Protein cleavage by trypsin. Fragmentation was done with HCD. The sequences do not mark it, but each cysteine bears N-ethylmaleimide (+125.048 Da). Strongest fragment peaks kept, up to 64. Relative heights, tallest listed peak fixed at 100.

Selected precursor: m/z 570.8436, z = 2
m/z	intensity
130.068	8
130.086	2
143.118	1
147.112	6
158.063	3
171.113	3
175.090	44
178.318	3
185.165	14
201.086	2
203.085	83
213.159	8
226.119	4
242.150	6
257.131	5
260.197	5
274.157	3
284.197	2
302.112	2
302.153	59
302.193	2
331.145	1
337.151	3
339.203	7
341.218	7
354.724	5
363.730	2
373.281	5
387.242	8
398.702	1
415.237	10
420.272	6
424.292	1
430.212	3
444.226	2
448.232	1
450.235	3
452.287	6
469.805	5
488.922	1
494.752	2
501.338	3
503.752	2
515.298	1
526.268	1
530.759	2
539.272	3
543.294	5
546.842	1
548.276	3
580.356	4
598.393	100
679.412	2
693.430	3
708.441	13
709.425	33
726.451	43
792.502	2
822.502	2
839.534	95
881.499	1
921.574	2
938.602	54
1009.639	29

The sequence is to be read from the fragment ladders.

The precursor sits at m/z 570.8436 with charge 2+, so the neutral mass is 1139.673 Da.

y series, read from the C-terminus, starting from water plus a proton (19.018):
y1 147.112: +128.094 = K
y2 260.197: +113.085 = L/I
y3 373.281: +113.084 = L/I
y4 501.338: +128.057 = Q
y5 598.393: +97.055 = P
y6 726.451: +128.058 = Q
y7 839.534: +113.083 = L/I
y8 938.602: +99.068 = V
y9 1009.639: +71.037 = A
MH+ minus the last y ion: 131.04 = M

b series (read from the N-terminus; start 1.007, a proton):
b2 203.085: +202.078 = a gap that could be A + M, or D + S, or T + T
b3 302.153: +99.068 = V
b4 415.237: +113.084 = L/I
b5 543.294: +128.057 = Q
b 881.499: +338.205 = a gap, not read here
Going from the last b ion to the whole peptide (MH+ minus water): 241.17 = a gap that could be K + L/I

The spectrum is assigned to MAVIQPQLLK, calculated mass 1139.674 Da. The masses do not tell L from I, so that choice is not read from the ladders.

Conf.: almost certain
Fragment ions: 130.086 [y1-NH3] | 143.118 [internal AV-CO] | 147.112 [y1] | 171.113 [internal AV] | 175.090 [a2] | 185.165 [internal VI-CO] | 203.085 [b2] | 213.159 [internal VI] | 226.119 [internal QP] | 242.150 [internal IQ] | 260.197 [y2] | 274.157 [a3] | 284.197 [internal AVI] | 302.153 [b3] | 339.203 [internal IQP] | 341.218 [internal VIQ] | 363.730 [y6^2] | 373.281 [y3] | 387.242 [a4] | 415.237 [b4] | 420.272 [y7^2] | 452.287 [internal PQLL] | 469.805 [y8^2] | 501.338 [y4] | 515.298 [a5] | 526.268 [b5-NH3] | 543.294 [b5] | 598.393 [y5] | 709.425 [y6-NH3] | 726.451 [y6] | 822.502 [y7-NH3] | 839.534 [y7] | 881.499 [b8] | 921.574 [y8-NH3] | 938.602 [y8] | 1009.639 [y9]